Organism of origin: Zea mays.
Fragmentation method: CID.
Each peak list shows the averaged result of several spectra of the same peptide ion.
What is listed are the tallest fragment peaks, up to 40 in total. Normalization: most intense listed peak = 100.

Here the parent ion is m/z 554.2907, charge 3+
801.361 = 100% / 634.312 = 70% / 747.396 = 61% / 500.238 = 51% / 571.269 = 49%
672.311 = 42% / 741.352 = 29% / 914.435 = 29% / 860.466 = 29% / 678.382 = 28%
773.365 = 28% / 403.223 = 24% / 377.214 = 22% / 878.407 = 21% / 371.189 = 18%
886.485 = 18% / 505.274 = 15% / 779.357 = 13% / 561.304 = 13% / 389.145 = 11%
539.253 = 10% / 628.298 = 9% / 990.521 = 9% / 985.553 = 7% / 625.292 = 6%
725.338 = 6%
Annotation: y3 377.214 | y4 505.274 | y5 634.312 | y6 747.396 | y7 860.466 | b4 500.238 | b5 571.269 | b6 672.311 | b7 801.361 | b8 914.435 | a7 773.365 | IEQ internal 371.189 | EQM internal 389.145
Call: RIDDATELIEQMVK
Certainty: 0.99
PTMs: none | Calculated mass: 1659.8502 Da | Share of listed intensity explained: 73% | Bonds covered: 8 of 13 | Residues whose order the peaks leave open: R1-D4, M12-K14